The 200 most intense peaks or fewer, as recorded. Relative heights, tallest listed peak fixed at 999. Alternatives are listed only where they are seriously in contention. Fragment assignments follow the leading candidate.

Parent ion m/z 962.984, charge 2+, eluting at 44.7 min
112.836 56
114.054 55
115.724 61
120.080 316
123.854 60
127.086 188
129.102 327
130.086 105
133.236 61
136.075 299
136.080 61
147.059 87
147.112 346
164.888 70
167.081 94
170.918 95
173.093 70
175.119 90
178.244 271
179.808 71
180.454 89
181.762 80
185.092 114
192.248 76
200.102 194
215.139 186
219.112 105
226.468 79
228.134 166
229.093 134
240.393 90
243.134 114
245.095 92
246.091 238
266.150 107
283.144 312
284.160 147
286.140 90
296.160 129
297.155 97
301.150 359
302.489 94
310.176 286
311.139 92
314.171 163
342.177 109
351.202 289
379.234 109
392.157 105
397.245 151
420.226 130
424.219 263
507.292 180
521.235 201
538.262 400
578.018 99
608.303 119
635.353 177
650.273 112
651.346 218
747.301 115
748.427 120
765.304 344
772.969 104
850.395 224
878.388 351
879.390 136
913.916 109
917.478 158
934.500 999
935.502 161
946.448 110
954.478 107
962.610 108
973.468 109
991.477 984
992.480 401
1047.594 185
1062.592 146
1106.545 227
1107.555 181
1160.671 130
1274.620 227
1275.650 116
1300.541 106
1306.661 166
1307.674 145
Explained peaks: y1 +K = 147.112 | y2 +Y = 310.176 | y3 +N = 424.219 | y4 +N = 538.262 | y5 +I = 651.346 | y8 +PSV = 934.500 | y9 +L = 1047.594 | y10 +L = 1160.671 | b3 +KGD = 301.150 | b6 +FSD = 650.273 | b7 +D = 765.304 | b8 +L = 878.388 | b9 +L = 991.477 | b12 +PSV = 1274.620 | y1-H2O = 129.102 | y1-NH3 = 130.086 | y4-NH3 = 521.235 | y8-NH3 = 917.478 | b3-H2O = 283.144 | b7-H2O = 747.301 | b9-H2O = 973.468 | a8 = 850.395 | precursor-NH3^2 = 954.478 | int(PS-H2O) = 167.081 | int(PS) = 185.092 | int(IN) = 228.134 | int(NN) = 229.093 | int(PSV-H2O) = 266.150 | int(PSV) = 284.160 | int(INN) = 342.177 | int(NNY) = 392.157 | int(LPSV) = 397.245 | imm(F) = 120.080 | imm(Y) = 136.075 | b8+i = 879.390 | y8+i = 935.502 | b9+i = 992.480
Candidate: KGDFSDDLLPSVINNYK (0.99)
Formula: C86H133N21O29 | Theoretical neutral mass: 1923.9578 Da | Share of listed intensity explained: 61% | Observed mass: 1923.953 Da | Residues the ladder does not order: K1-D3, F4-D6, P10-V12

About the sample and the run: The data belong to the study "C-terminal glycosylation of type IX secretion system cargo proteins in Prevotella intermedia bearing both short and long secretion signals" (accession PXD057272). The sample originates from Prevotella intermedia ATCC 25611 = DSM 20706. The sample: strain: ATCC 25611; medium: brain-heart infusion and tryptic soy broth with hemin, vitamin K and cysteine; time: 24 h growth. Enzyme: trypsin. The mass spectrometer used for acquisition was Orbitrap Fusion Lumos.